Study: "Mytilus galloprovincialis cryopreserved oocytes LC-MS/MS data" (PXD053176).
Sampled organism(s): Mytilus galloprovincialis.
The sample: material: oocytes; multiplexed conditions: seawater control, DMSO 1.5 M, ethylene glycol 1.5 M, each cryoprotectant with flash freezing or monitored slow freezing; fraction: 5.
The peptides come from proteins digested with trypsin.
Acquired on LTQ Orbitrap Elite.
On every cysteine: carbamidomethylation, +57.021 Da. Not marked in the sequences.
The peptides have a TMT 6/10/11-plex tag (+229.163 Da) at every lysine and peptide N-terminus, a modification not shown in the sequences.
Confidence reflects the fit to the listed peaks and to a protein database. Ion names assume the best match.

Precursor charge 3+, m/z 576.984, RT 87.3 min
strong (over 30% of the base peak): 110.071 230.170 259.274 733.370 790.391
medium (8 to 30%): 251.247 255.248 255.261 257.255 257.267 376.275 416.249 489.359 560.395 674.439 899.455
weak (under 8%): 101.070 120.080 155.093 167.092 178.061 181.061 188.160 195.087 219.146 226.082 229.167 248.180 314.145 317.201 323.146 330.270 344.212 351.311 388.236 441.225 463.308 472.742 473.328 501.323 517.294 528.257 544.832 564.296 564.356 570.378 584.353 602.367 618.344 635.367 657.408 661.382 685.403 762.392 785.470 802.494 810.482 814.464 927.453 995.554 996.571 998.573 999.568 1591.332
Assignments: y1 376.275, y2 489.359, y3 560.395, y4 674.439, y5 802.494, y7 996.571, b1 416.249, b2 517.294, b3 618.344, b4 733.370, b5 790.391, b6 927.453, b7++ 528.257, y4-NH3 657.408, y5-NH3 785.470, a5 762.392, a6 899.455, int(GH-CO) 167.092, int(GH) 195.087, int(QNA) 314.145, int(GHQ) 323.146, Q immonium 101.070, H immonium 110.071, whole tag 230.170
Putative peptide: WTTDGHQNALK 99%
Formula: C71[13C]8H123N19[15N]2O22
Backbone bonds with an ion: 10 of 10
Protein: Profilin (MGAL_10B003541, A0A8B6DWF4)
Taxon: Mytilus galloprovincialis
Precursor neutral mass: 1727.930 Da
Order not fixed by the main ion series: none